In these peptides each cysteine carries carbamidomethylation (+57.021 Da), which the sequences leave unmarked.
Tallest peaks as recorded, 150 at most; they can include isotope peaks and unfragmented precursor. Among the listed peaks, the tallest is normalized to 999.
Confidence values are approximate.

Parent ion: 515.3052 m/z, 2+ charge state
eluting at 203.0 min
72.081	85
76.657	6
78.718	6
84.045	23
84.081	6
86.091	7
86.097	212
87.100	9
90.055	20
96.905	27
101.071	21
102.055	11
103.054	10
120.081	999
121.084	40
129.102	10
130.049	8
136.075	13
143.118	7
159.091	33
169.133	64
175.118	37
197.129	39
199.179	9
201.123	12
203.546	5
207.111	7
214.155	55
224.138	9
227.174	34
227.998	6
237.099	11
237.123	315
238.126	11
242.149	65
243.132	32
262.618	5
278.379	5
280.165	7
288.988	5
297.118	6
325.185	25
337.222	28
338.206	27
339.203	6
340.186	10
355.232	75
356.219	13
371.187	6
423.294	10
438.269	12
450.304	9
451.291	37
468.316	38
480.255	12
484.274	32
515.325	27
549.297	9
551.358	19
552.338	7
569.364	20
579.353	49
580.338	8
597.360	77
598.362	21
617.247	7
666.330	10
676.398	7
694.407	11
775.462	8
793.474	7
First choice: QILIEPVFA 0.99
PTMs: none | Molecular formula: C50H80N10O13 | Mass error: +5.1 ppm | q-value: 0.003 | From protein: Photosystem I P700 chlorophyll a apoprotein A2 (psaB, K9VGE0) | Precursor neutral mass: 1028.596 Da
Matched peaks: y1 90.055, y2 237.123, b2 242.149, b3 355.232, b4 468.316, b5 597.360, b6 694.407, b7 793.474, b2-H2O 224.138, b3-H2O 337.222, b3-NH3 338.206, b4-H2O 450.304, b4-NH3 451.291, b5-H2O 579.353, b5-NH3 580.338, b6-H2O 676.398, b7-H2O 775.462, a1 101.071, a2 214.155, a5 569.364, int PV-CO 169.133, int PV 197.129, int IL-CO 199.179, int IL 227.174, int IE 243.132, int IEP 340.186, int LIE 356.219, imm(V) 72.081, imm(E-H2O) 84.045, imm(L/I) 86.097, imm(E) 102.055, imm(F) 120.081, imm(L/I) M+1 87.100, imm(F) M+1 121.084, y2 M+1 238.126, b5 M+1 598.362

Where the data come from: The digesting enzyme was trypsin. Fragmentation by HCD; spectra measured on Q Exactive.